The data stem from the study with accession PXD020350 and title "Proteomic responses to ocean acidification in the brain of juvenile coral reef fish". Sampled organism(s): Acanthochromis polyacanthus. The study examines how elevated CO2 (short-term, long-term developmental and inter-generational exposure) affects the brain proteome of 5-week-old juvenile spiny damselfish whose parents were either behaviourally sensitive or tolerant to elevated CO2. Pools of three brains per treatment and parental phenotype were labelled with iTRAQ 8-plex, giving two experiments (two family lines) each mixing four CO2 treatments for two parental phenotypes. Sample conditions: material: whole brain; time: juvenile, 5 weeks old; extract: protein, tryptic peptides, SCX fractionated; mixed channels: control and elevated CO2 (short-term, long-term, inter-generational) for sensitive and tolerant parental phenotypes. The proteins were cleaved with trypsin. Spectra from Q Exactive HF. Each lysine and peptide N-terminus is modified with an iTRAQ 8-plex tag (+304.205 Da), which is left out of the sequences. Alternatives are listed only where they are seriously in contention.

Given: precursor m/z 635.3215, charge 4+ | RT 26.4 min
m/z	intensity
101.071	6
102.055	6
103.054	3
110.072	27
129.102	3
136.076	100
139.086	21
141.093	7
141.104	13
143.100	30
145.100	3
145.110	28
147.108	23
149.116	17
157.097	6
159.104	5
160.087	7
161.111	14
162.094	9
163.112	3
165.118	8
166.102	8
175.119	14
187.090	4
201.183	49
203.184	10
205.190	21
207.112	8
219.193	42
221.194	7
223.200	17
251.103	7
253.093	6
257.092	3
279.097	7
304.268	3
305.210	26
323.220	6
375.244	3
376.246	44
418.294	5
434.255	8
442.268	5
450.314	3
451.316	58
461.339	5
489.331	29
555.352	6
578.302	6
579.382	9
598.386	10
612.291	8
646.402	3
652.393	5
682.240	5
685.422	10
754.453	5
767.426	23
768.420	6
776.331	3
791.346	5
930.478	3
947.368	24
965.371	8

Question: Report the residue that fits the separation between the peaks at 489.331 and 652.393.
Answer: A residue mass of 163.063, that of tyrosine (Y), matches the observed gap of 163.062.

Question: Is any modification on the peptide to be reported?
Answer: No modification to report.

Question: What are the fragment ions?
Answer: 451.32: y1 +K, 598.39: y2 +F, 685.42: y3 +S, 376.25: b1 +A, 489.33: b2 +L, 652.39: b3 +Y, 767.43: b4 +D, 930.48: b5 +Y, 461.34: a2, 101.07: imm Q, 102.06: imm E, 110.07: imm H, 136.08: imm Y, 305.21: cleaved tag

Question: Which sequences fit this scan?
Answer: ALYDYEGQDHDELSFK [99%]

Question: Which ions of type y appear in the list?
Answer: y1, y2 and y3.

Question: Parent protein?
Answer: Protein kinase C and casein kinase substrate in neurons 1b (A0A3Q1ESG8), residues 392 to 407 (not unique: other genes encoding it, 1).

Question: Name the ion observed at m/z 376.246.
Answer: m/z: 376.246 | Ion: b1 | Description: the first residue (A), charge 1+

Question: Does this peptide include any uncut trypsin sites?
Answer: No.